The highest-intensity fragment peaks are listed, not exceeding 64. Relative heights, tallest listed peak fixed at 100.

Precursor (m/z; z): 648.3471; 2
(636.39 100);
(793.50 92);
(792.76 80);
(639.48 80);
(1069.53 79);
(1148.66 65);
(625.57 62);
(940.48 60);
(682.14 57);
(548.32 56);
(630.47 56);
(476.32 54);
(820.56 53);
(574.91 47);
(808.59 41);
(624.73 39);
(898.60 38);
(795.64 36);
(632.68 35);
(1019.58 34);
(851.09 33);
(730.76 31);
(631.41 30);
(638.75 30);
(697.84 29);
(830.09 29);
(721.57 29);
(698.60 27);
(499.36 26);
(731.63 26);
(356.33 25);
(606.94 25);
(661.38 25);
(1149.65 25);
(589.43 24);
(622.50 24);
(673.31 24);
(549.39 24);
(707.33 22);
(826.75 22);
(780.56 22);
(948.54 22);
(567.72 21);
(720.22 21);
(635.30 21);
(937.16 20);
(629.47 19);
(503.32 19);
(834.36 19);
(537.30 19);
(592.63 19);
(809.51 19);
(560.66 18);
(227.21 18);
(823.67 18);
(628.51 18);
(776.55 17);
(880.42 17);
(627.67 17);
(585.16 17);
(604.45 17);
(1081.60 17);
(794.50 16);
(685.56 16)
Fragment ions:
  227.21 b2
  356.33 b3
  476.32 y4
  503.32 b4
  574.91 b10 2+
  589.43 y5
  639.48 prec-H2O 2+
  707.33 b6
  793.50 y7
  794.50 y7 iso1
  820.56 b7
  940.48 y8
  948.54 b8
  1019.58 b9
  1069.53 y9
  1148.66 b10
  1149.65 b10 iso1
Best candidate: ILEFFGLKAEE
Estimated confidence: 0.99
PTMs: none | Elemental formula: C62H94N12O18 | Share of listed intensity explained: 34% | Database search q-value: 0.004 | Measured neutral mass: 1294.680 Da

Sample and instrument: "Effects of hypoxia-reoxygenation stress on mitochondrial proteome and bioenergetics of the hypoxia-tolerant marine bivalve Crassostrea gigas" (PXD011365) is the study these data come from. Biological source: Magallana gigas. Recorded for this sample: material: gill mitochondria; extract: phosphoprotein-enriched mitochondrial proteins. Enzyme used for proteolysis: trypsin. MS2 resolution: low (0.5 m/z tolerance).